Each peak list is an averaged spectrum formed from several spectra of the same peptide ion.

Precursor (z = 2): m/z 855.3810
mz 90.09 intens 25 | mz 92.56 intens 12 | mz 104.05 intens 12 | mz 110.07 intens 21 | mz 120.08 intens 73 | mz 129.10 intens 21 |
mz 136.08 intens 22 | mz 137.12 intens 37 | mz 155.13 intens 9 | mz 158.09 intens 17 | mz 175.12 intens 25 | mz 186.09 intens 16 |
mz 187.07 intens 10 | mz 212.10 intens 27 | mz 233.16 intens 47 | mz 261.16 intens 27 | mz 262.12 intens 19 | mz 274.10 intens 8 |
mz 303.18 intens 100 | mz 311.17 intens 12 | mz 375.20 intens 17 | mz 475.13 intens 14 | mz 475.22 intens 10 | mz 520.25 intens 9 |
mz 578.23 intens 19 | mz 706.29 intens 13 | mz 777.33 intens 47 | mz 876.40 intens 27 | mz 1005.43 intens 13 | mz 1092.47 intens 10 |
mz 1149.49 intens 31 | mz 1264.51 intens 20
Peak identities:
175.12,y1
303.18,y3
475.22,y5
578.23,y6
706.29,y7
777.33,y8
876.40,y9
1005.43,y10
1092.47,y11
1149.49,y12
1264.51,y13
261.16,b2
375.20,b3
158.09,y1-NH3
233.16,a2
186.09,int(NA)
187.07,int(AD)
262.12,int(FN)
274.10,int(GSE)
120.08,imm. F
Best match: IFNADGSEVAQCGN(+0.98)GAR (confidence 0.99)
Modified residues: deamidation on N14
Elemental formula: C69H108N22O27S
Share of listed intensity explained: 71%
Taxon: Escherichia coli

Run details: The sample was sourced from Escherichia coli. Acquired with HCD fragmentation.